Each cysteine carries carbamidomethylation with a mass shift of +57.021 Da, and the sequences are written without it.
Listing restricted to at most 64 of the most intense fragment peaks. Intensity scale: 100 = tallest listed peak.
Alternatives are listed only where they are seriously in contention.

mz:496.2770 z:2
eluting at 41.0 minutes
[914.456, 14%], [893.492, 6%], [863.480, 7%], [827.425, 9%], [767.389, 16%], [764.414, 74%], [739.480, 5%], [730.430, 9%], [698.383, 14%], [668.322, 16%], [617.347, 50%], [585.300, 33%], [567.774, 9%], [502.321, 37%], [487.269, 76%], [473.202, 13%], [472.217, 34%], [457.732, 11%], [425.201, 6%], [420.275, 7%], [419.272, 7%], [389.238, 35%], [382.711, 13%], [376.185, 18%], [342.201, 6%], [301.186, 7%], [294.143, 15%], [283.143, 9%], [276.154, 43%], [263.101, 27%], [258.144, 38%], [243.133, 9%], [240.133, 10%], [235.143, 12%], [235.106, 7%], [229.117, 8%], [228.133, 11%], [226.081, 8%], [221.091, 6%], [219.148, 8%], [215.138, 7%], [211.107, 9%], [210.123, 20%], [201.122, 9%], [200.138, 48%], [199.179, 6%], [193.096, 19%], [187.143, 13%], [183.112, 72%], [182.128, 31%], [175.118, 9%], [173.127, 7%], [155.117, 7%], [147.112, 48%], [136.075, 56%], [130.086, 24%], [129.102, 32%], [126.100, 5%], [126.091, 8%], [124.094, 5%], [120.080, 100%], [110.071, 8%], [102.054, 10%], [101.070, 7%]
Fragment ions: 120.080 is Imm-F | 487.269 is precursor-H2O^2+ | 764.414 is y6 | 617.347 is y5 | 200.138 is a2 | 147.112 is y1 | 502.321 is y4 | 472.217 is b4-H2O | 129.102 is y1-H2O | 263.101 is int FD | 130.086 is y1-NH3 | 210.123 is b2-H2O | 473.202 is b4-NH3 | 382.711 is y6^2+ | 228.133 is b2 | 102.054 is Imm-E | 211.107 is b2-NH3 | 243.133 is int EL | 827.425 is b7-H2O | 235.106 is int FD-CO | 215.138 is int EL-CO | 863.480 is y7 | 101.070 is a1
Proposed peptide: QVFDELLK [probable, 85%]; else QVFDLELK [unlikely, 5%]
The order of two neighbouring residues is in doubt.
Error: +0.9 ppm | Matched intensity: 51% | Bond coverage: 5 of 7 | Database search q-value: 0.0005 | Measured neutral mass: 990.539 Da | Order not fixed by the main ion series: E5-L7

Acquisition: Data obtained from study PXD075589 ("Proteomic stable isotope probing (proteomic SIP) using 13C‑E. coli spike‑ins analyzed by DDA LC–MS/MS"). The sample: organism: mouse gut microbiome with Escherichia coli spike-in; material: feces peptides spiked with E. coli peptides; treatment: 13C-labeled E. coli peptide spike-in; dose: 50 atom% 13C. Enzyme used for proteolysis: trypsin. Acquisition details: instrument Orbitrap Fusion, fragmentation HCD.